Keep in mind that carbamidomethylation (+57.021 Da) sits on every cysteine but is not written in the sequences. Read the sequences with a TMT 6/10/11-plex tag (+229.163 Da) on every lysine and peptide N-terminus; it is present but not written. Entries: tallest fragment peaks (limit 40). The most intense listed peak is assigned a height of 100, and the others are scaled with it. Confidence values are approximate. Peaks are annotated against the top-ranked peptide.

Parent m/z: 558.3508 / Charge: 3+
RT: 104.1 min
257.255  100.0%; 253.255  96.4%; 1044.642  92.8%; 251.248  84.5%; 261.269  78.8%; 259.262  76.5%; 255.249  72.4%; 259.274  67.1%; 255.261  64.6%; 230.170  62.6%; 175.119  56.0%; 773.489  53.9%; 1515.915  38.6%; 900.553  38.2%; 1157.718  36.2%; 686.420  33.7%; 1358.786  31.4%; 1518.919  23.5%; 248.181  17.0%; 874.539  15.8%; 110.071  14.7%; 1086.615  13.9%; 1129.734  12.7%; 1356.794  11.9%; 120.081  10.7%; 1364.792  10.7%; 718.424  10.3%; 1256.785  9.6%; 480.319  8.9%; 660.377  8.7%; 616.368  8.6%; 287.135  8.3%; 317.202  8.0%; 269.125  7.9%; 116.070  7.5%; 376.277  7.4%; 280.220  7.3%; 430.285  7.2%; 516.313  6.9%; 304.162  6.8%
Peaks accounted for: 175.119 y1 +R; 304.162 y2 +E; 516.313 y4 +VI; 686.420 y6 +GL; 900.553 y8 +TI; 1086.615 y10 +AD; 773.489 b3 +KAD; 874.539 b4 +T; 1044.642 b6 +IG; 1157.718 b7 +L; 1256.785 b8 +V; 287.135 y2-NH3; 1129.734 a7; 230.170 intact tag
Sequence: KADTIGLVIER (high, 99%)
Modified residues: only the fixed ones | Precursor mass error: +1.0 ppm | Bond coverage: 9 of 10 | Source protein: 3-hydroxyanthranilate 3,4-dioxygenase (MGAL_10B064668, A0A8B6H4A0) | Location: 83-93 | Taxon: Mytilus galloprovincialis | Measured neutral mass: 1672.031 Da | Residues whose order the peaks leave open: A2-D3

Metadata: This one is from Mytilus galloprovincialis. Sample conditions: material: oocytes; multiplexed conditions: seawater control, DMSO 1.5 M, ethylene glycol 1.5 M, each cryoprotectant with flash freezing or monitored slow freezing; fraction: 6. Digestion of the proteins employed trypsin. Note that the instrument was LTQ Orbitrap Elite.